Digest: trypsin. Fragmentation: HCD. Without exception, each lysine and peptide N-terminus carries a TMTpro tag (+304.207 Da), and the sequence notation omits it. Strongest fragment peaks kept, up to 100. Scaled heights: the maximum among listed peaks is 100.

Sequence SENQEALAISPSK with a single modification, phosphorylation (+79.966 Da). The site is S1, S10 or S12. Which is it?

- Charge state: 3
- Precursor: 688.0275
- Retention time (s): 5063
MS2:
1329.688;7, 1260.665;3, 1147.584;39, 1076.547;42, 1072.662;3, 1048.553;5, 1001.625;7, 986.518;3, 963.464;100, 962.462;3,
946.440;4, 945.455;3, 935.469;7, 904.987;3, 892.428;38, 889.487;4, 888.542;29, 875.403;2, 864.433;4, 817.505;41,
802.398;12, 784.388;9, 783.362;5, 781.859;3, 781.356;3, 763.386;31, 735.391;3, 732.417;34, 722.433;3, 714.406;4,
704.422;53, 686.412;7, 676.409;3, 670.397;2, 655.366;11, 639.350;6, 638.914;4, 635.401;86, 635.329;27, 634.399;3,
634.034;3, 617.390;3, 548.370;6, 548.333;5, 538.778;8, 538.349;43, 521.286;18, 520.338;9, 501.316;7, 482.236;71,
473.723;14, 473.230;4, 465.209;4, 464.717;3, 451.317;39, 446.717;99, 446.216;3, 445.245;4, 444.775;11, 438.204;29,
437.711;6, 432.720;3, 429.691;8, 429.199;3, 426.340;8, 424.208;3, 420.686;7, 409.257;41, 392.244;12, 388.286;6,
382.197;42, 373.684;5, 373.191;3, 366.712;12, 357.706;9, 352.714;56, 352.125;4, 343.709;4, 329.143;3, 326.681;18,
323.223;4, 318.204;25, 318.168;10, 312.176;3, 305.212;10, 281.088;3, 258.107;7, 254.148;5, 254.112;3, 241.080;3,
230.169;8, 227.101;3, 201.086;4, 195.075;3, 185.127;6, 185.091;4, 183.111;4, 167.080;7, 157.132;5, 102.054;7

Site = S10; peptide = SENQEALAIS[+79.9663]PSK. S10 accounts for y3++ at 318.204, y2 at 538.349 and y3 at 635.401, which S12 cannot do. With the modification on S10 there is a fit to b6 at 963.464, b7 at 1076.547 and b8 at 1147.584; with it on S1 there is not.

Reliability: very strong
Matched peaks:
b6 963.46
y3 635.40
y4-H3PO4++ 352.71
y4-H3PO4 704.42
y2 538.35
b7 1076.55
y5-H3PO4 817.51
y5-H3PO4++ 409.26
b8 1147.58
y1 451.32
b5 892.43
b4 763.39
y6-H3PO4 888.54
b3 635.33
y3++ 318.20
b2 521.29
y4 802.40
b1 392.24
prec-H3PO4+++ 655.37
y6-H3PO4++ 444.78
whole tag 305.21
y4-H2O 784.39
y2-H2O 520.34
y7-H3PO4++ 501.32
int. PS-H2O 167.08
y7-H3PO4 1001.63
int. QE 258.11
immonium E 102.05
a6 935.47
b10-H3PO4 1329.69
int. AL 185.13
int. AL-CO 157.13
a7 1048.55
b6-NH3 946.44
int. AIS[+79.9663] 352.13
a5 864.43
int. PS 185.09
int. LAIS[+79.9663] 465.21
int. EA 201.09
b9 1260.67
b6-H2O 945.46
int. IS[+79.9663] 281.09
y6 986.52
a4 735.39
int. QEA 329.14
y8-H3PO4 1072.66
y3-H2O 617.39
b5-NH3 875.40